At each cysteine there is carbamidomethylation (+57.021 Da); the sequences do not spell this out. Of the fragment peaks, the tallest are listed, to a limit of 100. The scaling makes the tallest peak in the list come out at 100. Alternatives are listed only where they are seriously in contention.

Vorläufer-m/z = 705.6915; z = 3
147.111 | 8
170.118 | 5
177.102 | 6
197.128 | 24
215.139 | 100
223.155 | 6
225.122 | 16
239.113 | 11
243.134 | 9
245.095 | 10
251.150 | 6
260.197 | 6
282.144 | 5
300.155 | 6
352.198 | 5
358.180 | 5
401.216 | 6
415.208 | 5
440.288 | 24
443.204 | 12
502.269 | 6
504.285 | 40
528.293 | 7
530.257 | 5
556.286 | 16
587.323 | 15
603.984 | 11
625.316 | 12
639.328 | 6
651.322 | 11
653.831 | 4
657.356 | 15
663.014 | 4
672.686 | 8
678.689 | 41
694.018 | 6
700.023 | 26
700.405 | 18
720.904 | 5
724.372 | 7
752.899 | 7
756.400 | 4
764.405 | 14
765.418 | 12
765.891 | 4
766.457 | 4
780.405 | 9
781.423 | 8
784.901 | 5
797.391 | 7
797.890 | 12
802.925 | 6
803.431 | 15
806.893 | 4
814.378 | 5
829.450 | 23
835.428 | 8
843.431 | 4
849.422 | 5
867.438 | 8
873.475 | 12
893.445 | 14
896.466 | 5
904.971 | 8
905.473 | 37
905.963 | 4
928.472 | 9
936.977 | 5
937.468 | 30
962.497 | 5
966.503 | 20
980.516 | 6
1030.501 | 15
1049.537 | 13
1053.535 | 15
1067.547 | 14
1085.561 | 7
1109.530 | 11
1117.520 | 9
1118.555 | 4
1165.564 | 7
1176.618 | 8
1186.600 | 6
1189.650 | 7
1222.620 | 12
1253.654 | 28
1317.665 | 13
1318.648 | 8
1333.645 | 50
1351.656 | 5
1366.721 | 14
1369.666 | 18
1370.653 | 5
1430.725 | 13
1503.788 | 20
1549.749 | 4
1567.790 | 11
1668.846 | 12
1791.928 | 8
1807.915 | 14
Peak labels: y1+ at 147.111, a2+ at 215.139, b2-H2O+ at 225.122, b2+ at 243.134, y2+ at 260.197, b3-H2O+ at 282.144, b3+ at 300.155, internal-THI at 352.198, internal-LM[+15.9949]P at 358.180, y4-CH4SO+ at 440.288, internal-GFTH at 443.204, y4+ at 504.285, b5-H2O+ at 530.257, y5-CH4SO+ at 587.323, y5+ at 651.322, p-NH3+++ at 700.023, y6-CH4SO+ at 700.405, y6+ at 764.405, b7-H2O+ at 780.405, b14-H2O++ at 797.391, b14-H2O++ M+1 at 797.890, y7-CH4SO+ at 829.450, b8-H2O+ at 867.438, y7+ at 893.445, y16-CH4SO++ at 904.971, y16-NH3++ at 928.472, y16++ at 936.977, y8-CH4SO+ at 966.503, b9-H2O+ at 980.516, y8+ at 1030.501, y9-CH4SO+ at 1053.535, b10-H2O+ at 1067.547, b10+ at 1085.561, y9+ at 1117.520, b11+ at 1222.620, y11-CH4SO+ at 1253.654, y11+ at 1317.665, b12-H2O+ at 1333.645, b12+ at 1351.656, y12+ at 1430.725, y13-CH4SO+ at 1503.788, y13+ at 1567.790, y14+ at 1668.846
Candidate sequences: {"EIGFTHISLSHELM[+15.9949]PM[+15.9949]IK": "99%"}
Elemental formula: C94H151N23O28S2 | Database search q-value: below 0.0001 | From protein: 5-oxoprolinase (SMACR_03136, A0A8S8ZXX1) | Protein positions: 229-246 | Precursor neutral mass: 2114.053 Da | Order not shown by the fragments: E1-I2, S8-L9, P15-M16

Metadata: The sample was taken from Sordaria macrospora. The sample: strain: R19027 (wild type); genotype: wild type; genome: PRJNA391581; material: mycelium; time: 7 days; medium: BMM liquid medium; method: trypsin digestion, pH 8. Digested with trypsin.